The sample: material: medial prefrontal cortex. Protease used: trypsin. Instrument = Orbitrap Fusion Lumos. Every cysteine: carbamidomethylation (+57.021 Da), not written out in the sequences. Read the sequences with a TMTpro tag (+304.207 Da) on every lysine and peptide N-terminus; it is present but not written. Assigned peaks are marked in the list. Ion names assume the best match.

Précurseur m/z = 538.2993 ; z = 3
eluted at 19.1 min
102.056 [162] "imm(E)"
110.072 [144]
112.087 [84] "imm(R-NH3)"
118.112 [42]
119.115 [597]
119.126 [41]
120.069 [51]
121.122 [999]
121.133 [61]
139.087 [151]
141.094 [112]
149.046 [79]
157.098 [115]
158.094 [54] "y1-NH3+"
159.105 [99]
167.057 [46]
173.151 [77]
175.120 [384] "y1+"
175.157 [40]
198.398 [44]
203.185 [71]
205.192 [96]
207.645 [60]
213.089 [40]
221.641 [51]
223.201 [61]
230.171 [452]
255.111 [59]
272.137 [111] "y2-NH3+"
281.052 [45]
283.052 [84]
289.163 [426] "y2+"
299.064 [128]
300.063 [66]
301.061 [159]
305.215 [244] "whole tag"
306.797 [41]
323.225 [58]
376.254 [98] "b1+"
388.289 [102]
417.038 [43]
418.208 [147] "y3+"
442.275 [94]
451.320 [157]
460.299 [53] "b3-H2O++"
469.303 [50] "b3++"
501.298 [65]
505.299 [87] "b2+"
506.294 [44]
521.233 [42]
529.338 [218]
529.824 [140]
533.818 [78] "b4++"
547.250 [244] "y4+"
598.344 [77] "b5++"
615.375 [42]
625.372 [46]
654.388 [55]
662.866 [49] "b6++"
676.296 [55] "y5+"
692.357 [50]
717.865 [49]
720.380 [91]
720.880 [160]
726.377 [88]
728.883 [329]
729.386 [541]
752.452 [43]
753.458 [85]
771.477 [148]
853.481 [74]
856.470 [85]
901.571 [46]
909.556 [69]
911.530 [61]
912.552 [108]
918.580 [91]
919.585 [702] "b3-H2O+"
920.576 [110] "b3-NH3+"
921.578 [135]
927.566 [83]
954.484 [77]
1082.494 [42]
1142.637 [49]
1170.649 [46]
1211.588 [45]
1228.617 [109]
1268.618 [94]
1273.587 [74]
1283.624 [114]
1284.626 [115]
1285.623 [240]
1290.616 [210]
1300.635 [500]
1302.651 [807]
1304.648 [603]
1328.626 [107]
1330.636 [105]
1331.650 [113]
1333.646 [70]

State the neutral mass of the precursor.
1611.876 Da. Working: subtract the proton mass 1.00728 from the m/z, then multiply by 3.

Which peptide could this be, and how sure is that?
{"AEKEEENR": "very strong"}

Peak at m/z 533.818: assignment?
You are looking at b4++ at m/z 533.818, which corresponds to the first 4 residues (AEKE), charge 2+.

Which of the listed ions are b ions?
b1, b2, b3, b4, b5 and b6.

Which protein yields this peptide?
Drebrin-like protein (Dbnl, Q62418), residues 183 to 190.